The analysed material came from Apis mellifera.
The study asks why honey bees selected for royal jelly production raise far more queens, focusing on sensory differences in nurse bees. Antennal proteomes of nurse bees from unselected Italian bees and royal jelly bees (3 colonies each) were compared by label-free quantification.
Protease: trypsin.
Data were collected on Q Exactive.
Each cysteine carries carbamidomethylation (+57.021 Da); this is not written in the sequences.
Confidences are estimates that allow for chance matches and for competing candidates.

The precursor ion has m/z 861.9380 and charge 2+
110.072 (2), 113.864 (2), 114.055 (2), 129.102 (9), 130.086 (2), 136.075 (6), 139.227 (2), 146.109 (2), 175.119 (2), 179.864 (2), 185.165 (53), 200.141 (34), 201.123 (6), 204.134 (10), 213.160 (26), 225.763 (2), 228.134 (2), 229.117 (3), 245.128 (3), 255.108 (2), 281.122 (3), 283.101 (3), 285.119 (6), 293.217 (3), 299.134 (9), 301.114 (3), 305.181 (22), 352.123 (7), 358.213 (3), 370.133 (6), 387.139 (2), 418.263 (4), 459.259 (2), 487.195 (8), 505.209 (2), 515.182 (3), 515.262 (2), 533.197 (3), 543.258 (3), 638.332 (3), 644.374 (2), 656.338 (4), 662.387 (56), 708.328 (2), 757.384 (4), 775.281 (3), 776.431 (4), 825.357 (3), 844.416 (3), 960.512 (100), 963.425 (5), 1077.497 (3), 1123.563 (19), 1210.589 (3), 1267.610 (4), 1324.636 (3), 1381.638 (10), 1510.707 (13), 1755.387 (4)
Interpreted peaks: 129.102 is y1-H2O | 130.086 is y1-NH3 | 136.075 is imm Y | 185.165 is a2 | 201.123 is internal-VE-CO | 204.134 is y2 | 213.160 is b2 | 229.117 is internal-VE | 245.128 is internal-PF | 281.122 is internal-PSN-H2O | 299.134 is internal-PSN | 301.114 is internal-EGGG | 305.181 is y3 | 358.213 is internal-PFL | 418.263 is y4 | 459.259 is internal-PFLT | 543.258 is internal-PSNPF | 644.374 is y6-H2O | 656.338 is internal-PSNPFL | 662.387 is y6 | 776.431 is y7 | 960.512 is y9 | 1123.563 is y10 | 1210.589 is y11 | 1267.610 is y12 | 1324.636 is y13 | 1510.707 is y15
Candidate peptides:
1. IVEGGGSYPSNPFLTGK (99%)
Modified residues: none; Molecular formula: C78H119N19O25; Bond coverage: 11 of 16; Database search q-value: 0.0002; Protein: Collagen alpha-1(I) chain (LOC552446, A0A7M7R8S8); Residues whose order the peaks leave open: I1-V2, E3-G4, P9-S10, P12-F13, G16-K17